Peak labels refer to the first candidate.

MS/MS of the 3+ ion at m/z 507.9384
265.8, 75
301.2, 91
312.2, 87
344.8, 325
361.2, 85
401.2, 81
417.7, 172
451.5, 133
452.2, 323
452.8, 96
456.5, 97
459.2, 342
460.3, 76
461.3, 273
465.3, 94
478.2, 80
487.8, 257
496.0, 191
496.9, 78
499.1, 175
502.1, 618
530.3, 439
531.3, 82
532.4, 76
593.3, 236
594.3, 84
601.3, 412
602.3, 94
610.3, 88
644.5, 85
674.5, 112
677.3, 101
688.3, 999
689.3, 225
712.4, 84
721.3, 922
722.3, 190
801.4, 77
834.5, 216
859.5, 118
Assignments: 312.2 y(2), 459.2 y(3), 530.3 y(4), 265.8 y(4)^2, 601.3 y(5), 301.2 y(5)^2, 688.3 y(6), 344.8 y(6)^2, 801.4 y(7), 401.2 y(7)^2, 465.3 y(8)^2, 478.2 b(2), 593.3 b(3), 721.3 b(4), 834.5 b(5), 417.7 b(5)^2, 461.3 b(6)^2, 674.5 b(10)^2, 452.2 b(6)-H2O^2, 487.8 b(7)-H2O^2, 502.1 p-H2O^3, 531.3 y(4) 13C, 594.3 b(3) 13C, 602.3 y(5) 13C, 689.3 y(6) 13C, 722.3 b(4) 13C
Proposed sequence: [+229.1629]-TFDQISAAFHR - 99%
Molecular formula: C66[13C]4H105N18[15N]O19
Backbone bonds with an ion: 9 of 10
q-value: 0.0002
Taxon: Homo sapiens
Neutral mass: 1520.793 Da

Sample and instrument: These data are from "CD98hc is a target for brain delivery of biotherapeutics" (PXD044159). Species: Homo sapiens. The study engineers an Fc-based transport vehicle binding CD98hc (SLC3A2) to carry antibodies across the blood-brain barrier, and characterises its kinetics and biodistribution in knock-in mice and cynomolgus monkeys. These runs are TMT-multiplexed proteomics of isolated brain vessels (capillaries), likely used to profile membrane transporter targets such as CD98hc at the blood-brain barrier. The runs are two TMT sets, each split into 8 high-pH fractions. Cleavage enzyme: trypsin. Spectra were recorded on Orbitrap Fusion using CID fragmentation. MS2 resolution: low (0.5 m/z tolerance).